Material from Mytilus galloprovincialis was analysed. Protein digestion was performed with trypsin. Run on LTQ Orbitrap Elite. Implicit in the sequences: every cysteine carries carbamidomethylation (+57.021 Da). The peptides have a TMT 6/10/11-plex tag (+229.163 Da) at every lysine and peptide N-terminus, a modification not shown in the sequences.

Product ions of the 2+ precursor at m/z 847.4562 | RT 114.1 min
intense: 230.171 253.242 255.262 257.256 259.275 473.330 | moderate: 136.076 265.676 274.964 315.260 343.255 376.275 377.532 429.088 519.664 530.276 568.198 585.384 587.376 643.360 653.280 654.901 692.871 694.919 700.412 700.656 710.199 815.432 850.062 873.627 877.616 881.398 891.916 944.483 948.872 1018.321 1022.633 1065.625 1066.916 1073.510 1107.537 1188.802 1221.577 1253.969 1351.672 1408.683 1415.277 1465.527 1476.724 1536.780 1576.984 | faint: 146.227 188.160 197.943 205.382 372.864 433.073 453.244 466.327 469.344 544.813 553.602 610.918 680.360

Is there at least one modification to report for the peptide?
The answer is no.

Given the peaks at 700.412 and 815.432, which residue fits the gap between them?
Taking the difference yields 115.020, in agreement with aspartate (D), residue mass 115.027.

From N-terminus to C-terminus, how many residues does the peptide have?
Length: 10 residues.

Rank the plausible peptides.
IIEDDEYNPK
Certainty: almost certain

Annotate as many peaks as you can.
- 136.076: immonium Y
- 230.171: intact tag
- 315.260: a1
- 343.255: b1
- 376.275: y1
- 473.330: y2
- 585.384: b3
- 587.376: y3
- 700.412: b4
- 815.432: b5
- 944.483: b6
- 1107.537: b7
- 1221.577: b8
- 1351.672: y9

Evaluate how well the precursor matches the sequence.
The theoretical m/z is 847.4561, which gives an error of +0.1 ppm.